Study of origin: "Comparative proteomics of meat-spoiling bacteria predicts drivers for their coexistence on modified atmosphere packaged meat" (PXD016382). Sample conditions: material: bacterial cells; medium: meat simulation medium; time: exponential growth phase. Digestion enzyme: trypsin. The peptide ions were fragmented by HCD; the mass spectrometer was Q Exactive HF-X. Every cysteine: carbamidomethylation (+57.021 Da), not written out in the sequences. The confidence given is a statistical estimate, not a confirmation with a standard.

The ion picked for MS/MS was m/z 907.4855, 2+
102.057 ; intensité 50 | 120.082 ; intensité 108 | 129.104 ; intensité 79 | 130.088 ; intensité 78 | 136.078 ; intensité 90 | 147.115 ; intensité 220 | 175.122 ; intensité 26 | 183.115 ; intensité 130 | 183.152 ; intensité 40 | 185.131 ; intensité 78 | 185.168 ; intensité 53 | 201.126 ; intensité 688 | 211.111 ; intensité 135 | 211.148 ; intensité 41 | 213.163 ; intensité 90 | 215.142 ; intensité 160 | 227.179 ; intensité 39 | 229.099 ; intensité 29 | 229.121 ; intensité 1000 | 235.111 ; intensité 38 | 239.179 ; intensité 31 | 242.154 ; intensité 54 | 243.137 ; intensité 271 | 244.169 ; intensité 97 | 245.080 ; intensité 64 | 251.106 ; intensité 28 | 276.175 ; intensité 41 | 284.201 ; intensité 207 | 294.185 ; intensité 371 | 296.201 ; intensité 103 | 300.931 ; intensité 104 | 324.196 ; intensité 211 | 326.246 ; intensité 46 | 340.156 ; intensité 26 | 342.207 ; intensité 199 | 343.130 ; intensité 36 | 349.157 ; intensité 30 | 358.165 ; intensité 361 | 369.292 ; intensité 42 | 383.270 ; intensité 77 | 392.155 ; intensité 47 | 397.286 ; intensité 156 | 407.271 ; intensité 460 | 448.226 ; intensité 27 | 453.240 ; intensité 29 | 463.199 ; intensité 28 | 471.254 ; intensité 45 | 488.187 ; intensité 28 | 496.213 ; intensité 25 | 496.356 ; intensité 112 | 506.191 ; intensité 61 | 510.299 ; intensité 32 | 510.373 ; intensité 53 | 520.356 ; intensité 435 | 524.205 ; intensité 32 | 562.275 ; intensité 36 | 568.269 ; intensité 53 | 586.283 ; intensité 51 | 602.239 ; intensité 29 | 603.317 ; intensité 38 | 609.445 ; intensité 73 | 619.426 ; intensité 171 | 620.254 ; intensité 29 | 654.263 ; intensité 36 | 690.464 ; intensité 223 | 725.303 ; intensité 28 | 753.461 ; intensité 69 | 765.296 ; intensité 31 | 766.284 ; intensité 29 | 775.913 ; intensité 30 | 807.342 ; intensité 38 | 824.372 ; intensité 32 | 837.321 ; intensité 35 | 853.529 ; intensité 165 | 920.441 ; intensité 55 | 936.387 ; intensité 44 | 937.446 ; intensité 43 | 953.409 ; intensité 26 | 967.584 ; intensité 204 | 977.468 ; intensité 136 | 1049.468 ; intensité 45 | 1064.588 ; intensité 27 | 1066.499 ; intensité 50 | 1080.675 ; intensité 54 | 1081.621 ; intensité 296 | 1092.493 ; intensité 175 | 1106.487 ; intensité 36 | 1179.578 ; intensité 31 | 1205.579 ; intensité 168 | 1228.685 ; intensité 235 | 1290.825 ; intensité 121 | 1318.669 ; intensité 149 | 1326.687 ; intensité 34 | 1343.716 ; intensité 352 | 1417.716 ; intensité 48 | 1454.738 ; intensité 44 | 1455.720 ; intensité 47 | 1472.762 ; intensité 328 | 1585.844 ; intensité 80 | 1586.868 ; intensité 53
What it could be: {"EVIEDFNNYAVILFK": 0.99}
Modifications: none
Theoretical neutral mass: 1812.9298 Da
Explained intensity: 67%
Bond coverage: 12 of 14
Order not fixed by the main ion series: E1-V2
Interpreted peaks:
  102.057 a1
  120.082 immonium F
  129.104 y1-H2O
  130.088 y1-NH3
  136.078 immonium Y
  147.115 y1
  185.168 internal-VI-CO
  201.126 a2
  211.111 b2-H2O
  213.163 internal-VI
  215.142 internal-IE-CO
  227.179 internal-IL
  229.121 b2
  235.111 internal-YA
  243.137 internal-IE
  245.080 internal-ED
  276.175 y2-H2O
  294.185 y2
  324.196 b3-H2O
  326.246 internal-VIL
  340.156 internal-IED-H2O
  342.207 b3
  349.157 internal-NYA
  358.165 internal-IED
  407.271 y3
  448.226 internal-NYAV
  453.240 b4-H2O
  463.199 internal-NNYA
  471.254 b4
  520.356 y4
  568.269 b5-H2O
  586.283 b5
  619.426 y5
  690.464 y6
  853.529 y7
  1064.588 y9-NH3
  1081.621 y9
  1106.487 b9-H2O
  1228.685 y10
  1326.687 y11-NH3
  1343.716 y11
  1454.738 y12-H2O
  1472.762 y12
  1585.844 y13
Probably mixed in: IAVLVLLDGTTDEEVAR (2+), giving y1 175.122, b2 185.131, b3 284.201, b4 397.286, b5 496.356, y5 603.317, b6 609.445, y8 920.441, y9 977.468, y10 1092.493, y11 1205.579, y12 1318.669